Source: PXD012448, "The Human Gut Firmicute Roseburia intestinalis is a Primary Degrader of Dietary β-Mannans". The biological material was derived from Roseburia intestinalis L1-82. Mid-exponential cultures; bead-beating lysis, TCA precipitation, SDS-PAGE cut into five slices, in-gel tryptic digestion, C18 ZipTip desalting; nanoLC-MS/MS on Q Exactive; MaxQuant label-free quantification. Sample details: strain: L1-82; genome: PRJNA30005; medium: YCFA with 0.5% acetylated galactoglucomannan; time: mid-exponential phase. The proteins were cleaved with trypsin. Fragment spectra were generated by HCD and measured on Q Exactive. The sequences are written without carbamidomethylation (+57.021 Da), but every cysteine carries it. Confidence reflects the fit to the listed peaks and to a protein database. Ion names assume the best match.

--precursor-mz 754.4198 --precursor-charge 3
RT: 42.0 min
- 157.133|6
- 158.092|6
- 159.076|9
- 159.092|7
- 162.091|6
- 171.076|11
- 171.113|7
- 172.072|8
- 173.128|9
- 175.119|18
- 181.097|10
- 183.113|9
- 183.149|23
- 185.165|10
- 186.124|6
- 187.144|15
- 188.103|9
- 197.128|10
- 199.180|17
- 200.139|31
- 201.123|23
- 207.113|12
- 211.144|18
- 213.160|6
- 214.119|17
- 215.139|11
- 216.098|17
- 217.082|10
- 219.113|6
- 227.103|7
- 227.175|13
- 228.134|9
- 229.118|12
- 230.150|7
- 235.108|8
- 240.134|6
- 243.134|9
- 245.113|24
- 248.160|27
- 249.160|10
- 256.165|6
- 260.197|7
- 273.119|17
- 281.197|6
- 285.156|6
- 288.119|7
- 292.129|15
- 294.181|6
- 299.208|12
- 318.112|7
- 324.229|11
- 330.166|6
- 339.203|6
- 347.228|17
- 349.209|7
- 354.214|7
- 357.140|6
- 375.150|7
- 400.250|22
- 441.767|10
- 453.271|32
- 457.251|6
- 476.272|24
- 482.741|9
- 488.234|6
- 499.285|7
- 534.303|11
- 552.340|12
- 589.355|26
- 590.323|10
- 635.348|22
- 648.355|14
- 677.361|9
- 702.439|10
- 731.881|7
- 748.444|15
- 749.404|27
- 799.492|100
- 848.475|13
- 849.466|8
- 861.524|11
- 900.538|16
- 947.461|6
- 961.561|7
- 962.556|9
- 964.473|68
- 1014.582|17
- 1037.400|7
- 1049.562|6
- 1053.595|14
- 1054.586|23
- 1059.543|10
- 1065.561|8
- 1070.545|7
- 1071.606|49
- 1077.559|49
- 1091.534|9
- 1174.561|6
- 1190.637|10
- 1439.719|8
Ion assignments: 159.076: int(SA), 171.113: int(IG), 172.072: int(GN), 173.128: int(VT-CO), 183.113: b2-NH3, 183.149: int(PL-CO), 188.103: int(QS-CO), 199.180: int(LI-CO), 200.139: b2, 201.123: int(VT), 211.144: int(PL), 215.139: int(LE-CO), 216.098: int(QS), 217.082: int(TD), 227.175: int(LI), 229.118: int(DL), 230.150: y2-H2O, 243.134: int(LE), 248.160: y2, 273.119: int(GNT), 281.197: b3-H2O, 285.156: int(IGN), 288.119: int(ATD), 292.129: int(YQ), 299.208: b3, 324.229: int(PLL), 330.166: int(TDL), 347.228: y3, 375.150: int(SATD), 400.250: y7^2, 441.767: y8-H2O^2, 453.271: int(PLLE), 476.272: y4, 482.741: b9^2, 499.285: y9-NH3^2, 552.340: int(PLLEV), 589.355: y5, 677.361: b6, 702.439: y6, 731.881: b14^2, 799.492: y7, 900.538: y8, 964.473: b9, 1014.582: y9, 1049.562: b20-NH3^2, 1053.595: y10-H2O, 1054.586: y10-NH3, 1059.543: b10-H2O, 1071.606: y10, 1077.559: b10, 1190.637: b11
Best hit: AKVYQSATDLIGNTPLLEVTK
Confidence: 99%
Alternative assignments: -
Molecular formula: C101H169N25O33
Calculated monoisotopic mass: 2260.2315 Da
Mass error: +2.7 ppm
Cleavages seen: 14 of 20
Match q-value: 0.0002
Protein's organism: Roseburia intestinalis
Residues the ladder does not order: A1-K2, Y4-S6, A7-D9, T20-K21